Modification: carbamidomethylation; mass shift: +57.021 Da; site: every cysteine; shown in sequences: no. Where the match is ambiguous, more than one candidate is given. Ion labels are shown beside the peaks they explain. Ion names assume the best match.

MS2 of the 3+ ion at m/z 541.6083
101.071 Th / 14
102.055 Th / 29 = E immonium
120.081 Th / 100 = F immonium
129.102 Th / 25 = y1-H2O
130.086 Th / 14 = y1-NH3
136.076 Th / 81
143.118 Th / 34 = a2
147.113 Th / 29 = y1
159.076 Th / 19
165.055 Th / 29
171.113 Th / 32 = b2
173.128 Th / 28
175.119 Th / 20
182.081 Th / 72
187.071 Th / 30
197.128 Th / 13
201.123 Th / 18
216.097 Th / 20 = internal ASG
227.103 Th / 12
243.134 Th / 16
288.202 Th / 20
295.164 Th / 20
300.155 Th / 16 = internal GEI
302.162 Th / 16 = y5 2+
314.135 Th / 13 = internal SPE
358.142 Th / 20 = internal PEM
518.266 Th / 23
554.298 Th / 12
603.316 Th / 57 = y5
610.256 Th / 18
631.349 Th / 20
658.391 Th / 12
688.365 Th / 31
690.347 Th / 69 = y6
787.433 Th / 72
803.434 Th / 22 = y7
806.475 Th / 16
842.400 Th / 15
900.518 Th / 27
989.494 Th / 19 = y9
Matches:
#1 VASGAFTGEISPEMVK (confidence 0.90)
Elemental formula: C71H115N17O24S; Monoisotopic mass: 1621.8022 Da; Precursor mass error: +0.6 ppm; Share of listed intensity explained: 45%; Bond coverage: 6 of 15; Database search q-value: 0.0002; Protein: Triosephosphate isomerase (LOC116304410, A0A6P8IS64); Location: 68-83; Precursor neutral mass: 1621.803 Da; Stretches of unproven order: V1-A2, S3-T7, G8-E9, P12-V15

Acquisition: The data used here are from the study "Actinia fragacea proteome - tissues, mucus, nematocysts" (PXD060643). Sample: Actinia fragacea. Proteins were subjected to digestion with trypsin. MS instrument: Q Exactive HF.